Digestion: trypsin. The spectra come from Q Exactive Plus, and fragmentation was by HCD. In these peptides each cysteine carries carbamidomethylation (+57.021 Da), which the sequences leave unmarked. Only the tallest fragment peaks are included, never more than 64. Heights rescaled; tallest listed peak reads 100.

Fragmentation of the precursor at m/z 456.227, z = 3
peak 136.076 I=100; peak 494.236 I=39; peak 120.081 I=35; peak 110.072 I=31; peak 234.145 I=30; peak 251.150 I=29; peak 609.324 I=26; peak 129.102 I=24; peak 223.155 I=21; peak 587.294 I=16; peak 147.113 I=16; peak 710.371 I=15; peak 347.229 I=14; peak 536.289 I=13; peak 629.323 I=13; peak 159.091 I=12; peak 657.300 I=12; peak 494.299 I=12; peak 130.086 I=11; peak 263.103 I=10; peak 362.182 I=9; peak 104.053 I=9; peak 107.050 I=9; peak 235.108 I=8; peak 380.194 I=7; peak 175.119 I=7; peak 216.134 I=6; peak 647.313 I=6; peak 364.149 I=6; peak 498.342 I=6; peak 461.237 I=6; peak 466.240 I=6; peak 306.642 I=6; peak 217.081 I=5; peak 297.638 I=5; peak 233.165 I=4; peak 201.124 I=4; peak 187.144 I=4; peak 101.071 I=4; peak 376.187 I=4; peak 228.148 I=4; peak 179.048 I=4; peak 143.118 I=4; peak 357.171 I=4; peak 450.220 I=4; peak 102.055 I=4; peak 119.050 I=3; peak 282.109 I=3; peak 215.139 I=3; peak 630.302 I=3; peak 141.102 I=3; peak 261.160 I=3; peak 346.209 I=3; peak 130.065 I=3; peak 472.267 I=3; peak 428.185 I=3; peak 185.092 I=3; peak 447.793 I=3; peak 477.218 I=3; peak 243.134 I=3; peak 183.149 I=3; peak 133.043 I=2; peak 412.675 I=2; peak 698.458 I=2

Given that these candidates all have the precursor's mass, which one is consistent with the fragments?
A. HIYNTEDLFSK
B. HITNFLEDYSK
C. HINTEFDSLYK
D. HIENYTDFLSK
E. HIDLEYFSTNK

Choose D, HIENYTDFLSK. For the b and y ions, the match counts are 5 for A, 4 for B, 3 for C, 10 for D and 4 for E.

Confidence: 0.99
Annotation: 102.06 -> immonium E, 110.07 -> immonium H, 120.08 -> immonium F, 129.10 -> y1-H2O, 130.09 -> y1-NH3, 136.08 -> immonium Y, 147.11 -> y1, 201.12 -> internal LS, 215.14 -> internal IE-CO, 216.13 -> y2-H2O, 217.08 -> internal TD, 223.16 -> a2, 233.17 -> internal FL-CO, 234.15 -> y2, 235.11 -> internal DF-CO, 243.13 -> internal IE, 251.15 -> b2, 261.16 -> internal FL, 263.10 -> internal DF, 347.23 -> y3, 362.18 -> b3-H2O, 364.15 -> internal TDF, 376.19 -> internal DFL, 380.19 -> b3, 428.19 -> b7-H2O(2+), 450.22 -> p-H2O(3+), 466.24 -> a4, 494.24 -> b4, 494.30 -> y4, 609.32 -> y5, 657.30 -> b5, 710.37 -> y6
Probably mixed in: RAPFDMWDAQK [z=3] - 228.15 -> b2, 346.21 -> y3, 461.24 -> y4, 472.27 -> b4, 587.29 -> b5, 647.31 -> y5